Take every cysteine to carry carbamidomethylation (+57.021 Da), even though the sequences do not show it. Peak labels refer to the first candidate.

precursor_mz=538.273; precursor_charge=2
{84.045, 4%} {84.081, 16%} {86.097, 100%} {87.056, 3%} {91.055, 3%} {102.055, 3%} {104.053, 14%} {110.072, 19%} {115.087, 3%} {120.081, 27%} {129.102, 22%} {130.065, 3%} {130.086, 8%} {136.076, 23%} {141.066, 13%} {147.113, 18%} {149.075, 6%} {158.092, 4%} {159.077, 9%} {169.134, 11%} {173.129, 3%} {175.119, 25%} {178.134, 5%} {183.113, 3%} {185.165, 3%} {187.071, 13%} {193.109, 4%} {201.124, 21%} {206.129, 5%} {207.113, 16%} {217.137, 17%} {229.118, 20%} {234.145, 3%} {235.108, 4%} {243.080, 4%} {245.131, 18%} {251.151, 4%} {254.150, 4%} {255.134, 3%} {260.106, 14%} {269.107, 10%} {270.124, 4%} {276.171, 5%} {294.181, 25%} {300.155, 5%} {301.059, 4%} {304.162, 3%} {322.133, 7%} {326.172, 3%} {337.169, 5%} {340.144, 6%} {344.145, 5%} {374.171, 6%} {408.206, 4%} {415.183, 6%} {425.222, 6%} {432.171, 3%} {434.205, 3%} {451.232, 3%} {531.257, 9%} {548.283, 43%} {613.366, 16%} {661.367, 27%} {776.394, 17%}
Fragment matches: 86.097 L/I immonium | 548.283 y4+ | 120.081 F immonium | 661.367 y5+ | 175.119 y1+ | 201.124 internal DI-CO | 229.118 internal DI | 776.394 y6+ | 187.071 b2+ | 159.077 a2+ | 531.257 y4-NH3+ | 415.183 b4+ | 374.171 internal PFE | 300.155 b3+ | 344.145 internal DID | 158.092 y1-NH3+ | 84.045 E-H2O immonium | 304.162 y2+ | 451.232 y3+ | 326.172 internal DLP | 434.205 y3-NH3+ | 102.055 E immonium
Peptide call: ADIDLPFER, almost certain, 99%
Source protein: Flotillin-like protein FloA (floA, Q99TS3) | Species: Staphylococcus aureus | Neutral mass: 1074.531 Da

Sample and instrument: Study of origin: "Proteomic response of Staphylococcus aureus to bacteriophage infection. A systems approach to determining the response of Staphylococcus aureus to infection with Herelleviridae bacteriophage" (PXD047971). The sample was sourced from Staphylococcus aureus. Recorded for this sample: strain: SA191REV (sequence type 239); material: cells; medium: LB. Proteins were digested with trypsin. These spectra were measured on Q Exactive HF.